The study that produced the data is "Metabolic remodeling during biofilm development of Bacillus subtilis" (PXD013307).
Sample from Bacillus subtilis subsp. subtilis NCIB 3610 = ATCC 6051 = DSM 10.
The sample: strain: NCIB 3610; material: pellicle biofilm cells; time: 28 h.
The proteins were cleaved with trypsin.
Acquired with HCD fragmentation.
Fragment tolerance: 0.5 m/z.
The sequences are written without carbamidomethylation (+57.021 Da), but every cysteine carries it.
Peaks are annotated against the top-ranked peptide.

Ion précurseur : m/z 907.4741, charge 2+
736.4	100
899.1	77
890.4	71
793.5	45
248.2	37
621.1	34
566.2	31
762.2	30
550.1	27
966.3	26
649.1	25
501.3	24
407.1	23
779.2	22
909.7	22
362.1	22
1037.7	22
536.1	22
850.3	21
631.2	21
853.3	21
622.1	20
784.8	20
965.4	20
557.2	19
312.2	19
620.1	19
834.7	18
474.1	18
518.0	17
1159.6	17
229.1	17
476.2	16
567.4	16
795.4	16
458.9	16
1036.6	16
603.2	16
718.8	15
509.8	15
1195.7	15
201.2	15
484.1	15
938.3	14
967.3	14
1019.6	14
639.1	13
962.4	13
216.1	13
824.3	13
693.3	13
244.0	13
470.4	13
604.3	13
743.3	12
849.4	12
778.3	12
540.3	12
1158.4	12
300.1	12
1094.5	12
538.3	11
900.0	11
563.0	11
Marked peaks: y2 +TK at 248.2; y3 +N at 362.1; y4 +N at 476.2; y6 +GS at 620.1; y8 +GT at 778.3; y9 +A at 849.4; y10 +I at 962.4; y12 +PV at 1158.4; y16²⁺ at 793.5; b2 +EV at 229.1; b5 +N[Deamidated]GR at 557.2; b9 at 965.4; b10 +A at 1036.6; y6-NH3 at 603.2; b5-NH3 at 540.3; b10-NH3 at 1019.6; a2 at 201.2; a8 at 824.3
Candidate peptides:
* EVN[Deamidated]GRVPVIAGTGSNNTK (likely)
Observed mass: 1812.934 Da